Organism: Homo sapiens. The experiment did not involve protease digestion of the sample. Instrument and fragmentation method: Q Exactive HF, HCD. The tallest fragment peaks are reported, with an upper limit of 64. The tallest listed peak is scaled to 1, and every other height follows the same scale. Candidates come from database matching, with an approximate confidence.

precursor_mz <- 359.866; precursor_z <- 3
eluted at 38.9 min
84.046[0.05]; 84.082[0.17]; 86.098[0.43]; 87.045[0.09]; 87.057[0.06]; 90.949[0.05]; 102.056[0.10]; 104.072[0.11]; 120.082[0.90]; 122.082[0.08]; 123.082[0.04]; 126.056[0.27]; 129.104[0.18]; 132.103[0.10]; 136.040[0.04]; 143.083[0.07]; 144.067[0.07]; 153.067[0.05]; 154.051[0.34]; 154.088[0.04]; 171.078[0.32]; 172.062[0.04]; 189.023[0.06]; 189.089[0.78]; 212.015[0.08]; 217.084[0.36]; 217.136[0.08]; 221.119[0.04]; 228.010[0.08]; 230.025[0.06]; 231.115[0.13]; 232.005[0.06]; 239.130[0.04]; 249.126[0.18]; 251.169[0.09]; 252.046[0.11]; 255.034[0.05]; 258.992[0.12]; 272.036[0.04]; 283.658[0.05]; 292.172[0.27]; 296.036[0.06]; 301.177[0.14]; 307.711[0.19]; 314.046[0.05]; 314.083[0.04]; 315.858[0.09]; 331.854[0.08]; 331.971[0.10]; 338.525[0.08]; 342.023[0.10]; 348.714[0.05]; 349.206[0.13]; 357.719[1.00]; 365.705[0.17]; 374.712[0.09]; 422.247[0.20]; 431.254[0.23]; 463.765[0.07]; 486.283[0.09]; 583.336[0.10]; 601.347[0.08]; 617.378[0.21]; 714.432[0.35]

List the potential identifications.
1. SEFPSRNKL, 0.99

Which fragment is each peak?
84.046: imm E-H2O, 84.082: imm K-NH3, 86.098: imm L/I, 87.057: imm N, 102.056: imm E, 120.082: imm F, 132.103: y(1)+, 189.089: a(2)+, 217.084: b(2)+, 348.714: y(6)-H2O++, 349.206: y(6)-NH3++, 357.719: y(6)++, 422.247: y(7)-H2O++, 431.254: y(7)++, 486.283: internal SRNK, 583.336: internal PSRNK, 617.378: y(5)+, 714.432: y(6)+

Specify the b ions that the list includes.
b2.